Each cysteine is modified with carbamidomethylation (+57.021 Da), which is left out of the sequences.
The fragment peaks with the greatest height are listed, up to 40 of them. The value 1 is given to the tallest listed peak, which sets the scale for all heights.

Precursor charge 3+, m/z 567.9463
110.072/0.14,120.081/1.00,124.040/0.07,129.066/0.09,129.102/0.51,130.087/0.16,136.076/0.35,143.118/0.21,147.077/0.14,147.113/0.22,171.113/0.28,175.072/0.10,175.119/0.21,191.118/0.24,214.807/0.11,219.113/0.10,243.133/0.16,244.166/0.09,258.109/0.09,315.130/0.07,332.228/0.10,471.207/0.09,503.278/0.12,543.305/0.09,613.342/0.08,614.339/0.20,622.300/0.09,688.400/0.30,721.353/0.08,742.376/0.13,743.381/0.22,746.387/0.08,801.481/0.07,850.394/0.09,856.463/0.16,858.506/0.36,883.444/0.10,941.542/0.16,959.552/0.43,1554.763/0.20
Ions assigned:
ion	m/z
y1	147.113
y7	746.387
y8	883.444
y13++	742.376
y14	1554.763
b2	219.113
y1-H2O	129.102
y1-NH3	130.087
a2	191.118
imm(H)	110.072
imm(F)	120.081
Peptide matches:
1. FADDEKLHAEWAAAK: fairly confident, 90%
Modifications: none
Elemental formula: C77H112N20O24
Intensity explained: 38%
Cleavages seen: 5 of 14
Source protein: Alpha-1,4 glucan phosphorylase (LOC100827967, I1HTF8)
Precursor neutral mass: 1700.817 Da

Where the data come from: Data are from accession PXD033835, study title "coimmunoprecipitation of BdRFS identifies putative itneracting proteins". Sample organism: Brachypodium distachyon. Sample conditions: material: leaf; health: healthy; extract: co-immunoprecipitation eluate, in-gel trypsin digest. Peptides were generated by digestion with trypsin. Run on Q Exactive HF. Charge deconvolution was applied to those fragments whose charge was readable.